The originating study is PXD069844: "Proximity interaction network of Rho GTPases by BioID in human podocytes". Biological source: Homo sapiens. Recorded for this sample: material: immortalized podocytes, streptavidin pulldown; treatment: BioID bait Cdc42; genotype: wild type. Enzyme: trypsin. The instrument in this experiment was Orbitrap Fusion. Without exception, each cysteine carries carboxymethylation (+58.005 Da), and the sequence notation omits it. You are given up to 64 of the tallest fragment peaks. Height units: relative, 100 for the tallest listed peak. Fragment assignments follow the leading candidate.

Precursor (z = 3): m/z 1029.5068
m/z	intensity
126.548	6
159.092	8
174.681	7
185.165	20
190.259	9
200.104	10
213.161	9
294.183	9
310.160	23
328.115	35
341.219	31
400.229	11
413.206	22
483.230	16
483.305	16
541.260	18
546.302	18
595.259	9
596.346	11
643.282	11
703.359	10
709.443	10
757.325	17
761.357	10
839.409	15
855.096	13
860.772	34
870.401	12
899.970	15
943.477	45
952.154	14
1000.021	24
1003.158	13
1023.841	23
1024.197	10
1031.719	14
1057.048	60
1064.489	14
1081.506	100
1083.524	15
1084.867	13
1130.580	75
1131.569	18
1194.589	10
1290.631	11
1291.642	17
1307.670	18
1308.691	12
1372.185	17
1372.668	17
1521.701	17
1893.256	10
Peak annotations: {"a2": 185.17, "b2": 213.16, "y2": 294.18, "internal PDD": 328.12, "b3": 341.22, "y9++": 541.26, "b6-H2O": 596.35, "y5": 643.28, "y6": 757.33, "y13++": 761.36, "y7": 870.40, "precursor-NH3+++": 1023.84, "y9-NH3": 1064.49, "y9": 1081.51, "y10": 1194.59, "b24-H2O++": 1307.67, "y13": 1521.70}
First choice: IVQATTLLTM[Oxidation]DKYAPDDIPNINSTCFK (fairly confident, 90%)
Modifications: oxidation on M10; Error: -0.1 ppm; Explained intensity: 36%; Bond coverage: 9 of 26; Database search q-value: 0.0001; Taxon: Homo sapiens; Stretches of unproven order: I1-V2, A4-A14, P15-D17, P19-N20, S23-C25, F26-K27